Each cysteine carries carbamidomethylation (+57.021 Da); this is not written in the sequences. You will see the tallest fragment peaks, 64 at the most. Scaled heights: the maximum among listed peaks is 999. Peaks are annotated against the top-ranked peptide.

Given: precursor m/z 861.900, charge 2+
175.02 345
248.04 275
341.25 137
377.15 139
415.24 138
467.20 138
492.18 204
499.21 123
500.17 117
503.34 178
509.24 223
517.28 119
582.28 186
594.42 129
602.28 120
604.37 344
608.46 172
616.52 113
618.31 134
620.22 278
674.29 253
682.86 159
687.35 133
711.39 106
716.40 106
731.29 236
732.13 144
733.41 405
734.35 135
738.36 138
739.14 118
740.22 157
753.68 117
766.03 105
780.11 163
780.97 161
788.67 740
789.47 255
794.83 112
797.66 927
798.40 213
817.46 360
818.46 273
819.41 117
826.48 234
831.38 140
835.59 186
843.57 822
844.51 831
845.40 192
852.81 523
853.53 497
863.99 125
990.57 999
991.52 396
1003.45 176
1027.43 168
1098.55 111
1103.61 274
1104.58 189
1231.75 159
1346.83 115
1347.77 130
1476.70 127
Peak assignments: [(175.02, "y_1"), (248.04, "b_2"), (377.15, "b_3"), (492.18, "b_4"), (503.34, "y_5"), (602.28, "b_5-H2O"), (604.37, "y_6"), (616.52, "y_11²⁺"), (620.22, "b_5"), (716.40, "y_7-NH3 or b_6-NH3"), (733.41, "y_7"), (734.35, "y_7+i"), (738.36, "y_13²⁺"), (852.81, "parent-H2O²⁺"), (990.57, "y_9"), (991.52, "y_9+i"), (1103.61, "y_10"), (1104.58, "y_10+i"), (1231.75, "y_11"), (1346.83, "y_12")]
Interpretation: SCEDQIKEETGASIR (confidence 99%)
Chemical formula: C68H115N21O29S
Monoisotopic mass: 1721.7890 Da
Bond coverage: 9 of 14
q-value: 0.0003
Neutral mass: 1721.785 Da

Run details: Digested with trypsin. MS2 spectra: HCD, acquired on Orbitrap Fusion Lumos. MS2 resolution: low (0.5 m/z tolerance).